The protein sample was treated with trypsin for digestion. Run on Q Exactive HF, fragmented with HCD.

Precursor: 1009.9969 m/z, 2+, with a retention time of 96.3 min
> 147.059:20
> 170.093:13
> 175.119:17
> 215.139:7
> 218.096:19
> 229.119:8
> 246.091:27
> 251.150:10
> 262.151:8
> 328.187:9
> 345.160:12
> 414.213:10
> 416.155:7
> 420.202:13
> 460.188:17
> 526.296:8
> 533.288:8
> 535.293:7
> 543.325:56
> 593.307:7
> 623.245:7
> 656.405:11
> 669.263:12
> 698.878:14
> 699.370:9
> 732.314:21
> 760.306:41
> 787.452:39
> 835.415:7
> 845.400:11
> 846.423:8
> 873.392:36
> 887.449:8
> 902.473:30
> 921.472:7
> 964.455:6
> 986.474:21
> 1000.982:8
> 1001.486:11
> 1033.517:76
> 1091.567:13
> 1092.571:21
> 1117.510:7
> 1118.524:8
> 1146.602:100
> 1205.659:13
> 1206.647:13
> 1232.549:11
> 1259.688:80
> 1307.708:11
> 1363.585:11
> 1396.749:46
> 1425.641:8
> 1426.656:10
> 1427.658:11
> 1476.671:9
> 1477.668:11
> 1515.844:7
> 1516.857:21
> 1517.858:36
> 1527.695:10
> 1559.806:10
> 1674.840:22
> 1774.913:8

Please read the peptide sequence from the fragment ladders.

With m/z 1009.9969 and charge 2+, the precursor has a neutral mass of 2017.979 Da.

The y series goes from the C-terminus, and its starting value is water plus a proton (19.018):
y1 175.119: +156.101 = R
y2 262.151: +87.032 = S
y(n) 543.325: +281.174 = a gap that this step does not resolve
y(n) 656.405: +113.080 = L/I
y(n) 787.452: +131.047 = M
y(n) 902.473: +115.021 = D
y(n) 1033.517: +131.044 = M
y(n) 1146.602: +113.085 = L/I
y(n) 1259.688: +113.086 = L/I
y(n) 1396.749: +137.061 = H
y(n) 1559.806: +163.057 = Y
y(n) 1674.840: +115.034 = D
MH+ minus the last y ion: 344.15 = a gap that this step does not resolve

b series read N-terminus first; origin at a proton (1.007):
b2 246.091: +245.084 = a gap that may be M + N (this step gives no order)
b3 345.160: +99.069 = V
b4 460.188: +115.028 = D
b5 623.245: +163.057 = Y
b6 760.306: +137.061 = H
b7 873.392: +113.086 = L/I
b8 986.474: +113.082 = L/I
b9 1117.510: +131.036 = M
b10 1232.549: +115.039 = D
b11 1363.585: +131.036 = M
b12 1476.671: +113.086 = L/I

These singly charged ions give only part of the sequence: (245.084 Da)VDYHLLMDML(281.174 Da)SR. Each L may be isoleucine.

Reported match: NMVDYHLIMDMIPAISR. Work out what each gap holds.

- NM: calculated 245.083, observed 245.084
- PAI: calculated 281.174, observed 281.174
The whole peptide comes to 2017.979 Da, against 2017.979 measured.

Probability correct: 99%
Peak assignments:
- 175.119: y1
- 218.096: a2
- 246.091: b2
- 251.150: int(HL)
- 262.151: y2
- 345.160: b3
- 414.213: int(YHL)
- 416.155: int(DYH)
- 460.188: b4
- 526.296: y5-NH3
- 543.325: y5
- 623.245: b5
- 656.405: y6
- 698.878: y12^2
- 732.314: a6
- 760.306: b6
- 787.452: y7
- 845.400: a7
- 873.392: b7
- 887.449: y15^2
- 902.473: y8
- 986.474: b8
- 1000.982: precursor-H2O^2
- 1001.486: precursor-NH3^2
- 1033.517: y9
- 1117.510: b9
- 1146.602: y10
- 1232.549: b10
- 1259.688: y11
- 1363.585: b11
- 1396.749: y12
- 1476.671: b12
- 1477.668: b12 13C
- 1559.806: y13
- 1674.840: y14